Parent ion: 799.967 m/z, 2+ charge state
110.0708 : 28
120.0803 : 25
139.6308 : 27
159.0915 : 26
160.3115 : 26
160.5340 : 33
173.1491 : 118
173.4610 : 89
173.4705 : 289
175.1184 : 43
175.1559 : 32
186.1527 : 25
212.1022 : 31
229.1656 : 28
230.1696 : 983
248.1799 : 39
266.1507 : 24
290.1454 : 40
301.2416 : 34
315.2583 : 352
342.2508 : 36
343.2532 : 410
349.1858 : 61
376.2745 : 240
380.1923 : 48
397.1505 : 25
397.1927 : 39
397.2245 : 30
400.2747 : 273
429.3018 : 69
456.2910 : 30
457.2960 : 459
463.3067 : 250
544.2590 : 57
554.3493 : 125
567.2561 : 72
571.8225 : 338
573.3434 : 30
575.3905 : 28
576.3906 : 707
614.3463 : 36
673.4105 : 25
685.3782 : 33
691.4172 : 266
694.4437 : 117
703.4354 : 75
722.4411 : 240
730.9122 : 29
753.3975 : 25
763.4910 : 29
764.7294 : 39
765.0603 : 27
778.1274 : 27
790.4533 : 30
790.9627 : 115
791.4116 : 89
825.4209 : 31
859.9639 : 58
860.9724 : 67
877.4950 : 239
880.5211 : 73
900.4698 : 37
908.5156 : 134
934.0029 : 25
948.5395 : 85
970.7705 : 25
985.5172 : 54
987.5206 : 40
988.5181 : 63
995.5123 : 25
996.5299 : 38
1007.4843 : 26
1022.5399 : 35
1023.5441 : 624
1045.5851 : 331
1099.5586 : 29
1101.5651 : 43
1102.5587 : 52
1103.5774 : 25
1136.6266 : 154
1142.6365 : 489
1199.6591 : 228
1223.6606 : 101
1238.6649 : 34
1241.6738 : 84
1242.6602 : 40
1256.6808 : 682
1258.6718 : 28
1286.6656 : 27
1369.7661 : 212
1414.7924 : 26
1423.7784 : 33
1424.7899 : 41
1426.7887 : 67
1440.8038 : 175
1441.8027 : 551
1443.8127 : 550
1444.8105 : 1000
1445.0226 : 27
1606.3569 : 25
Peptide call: (+229.16)-IGGPPAWDLSK(+229.16)
Match confidence: 0.99
Modified residues: a TMT 6/10/11-plex tag on the N-terminus and a TMT 6/10/11-plex tag on K11
Chemical formula: C69[13C]8H121N15[15N]2O19
Bond coverage: 10 of 10
Protein match: Putative curved DNA-binding protein (CTHT_0023380, G0S4S7)
Order taken from the database: none
Matched peaks:
159.0915: imm W
212.1022: GGP internal
230.1696: tag ion
266.1507: PPA internal
315.2583: a_1
343.2532: b_1
376.2745: y_1
400.2747: b_2
429.3018: a_3
457.2960: b_3
463.3067: y_2
554.3493: b_4
567.2561: PPAWD internal
571.8225: y_8^2
576.3906: y_3
673.4105: y_4-H2O
691.4172: y_4
694.4437: a_6
722.4411: b_6
790.9627: parent-H2O^2
877.4950: y_5
880.5211: a_7
908.5156: b_7
948.5395: y_6
1023.5441: b_8
1045.5851: y_7
1136.6266: b_9
1142.6365: y_8
1199.6591: y_9
1223.6606: b_10
1238.6649: y_10-H2O
1256.6808: y_10

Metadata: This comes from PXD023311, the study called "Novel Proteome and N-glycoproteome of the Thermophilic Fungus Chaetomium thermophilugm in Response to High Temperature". Species sampled: Thermochaetoides thermophila. Peptides were produced with trypsin as the protease. Spectra were recorded on Q Exactive Plus using HCD fragmentation.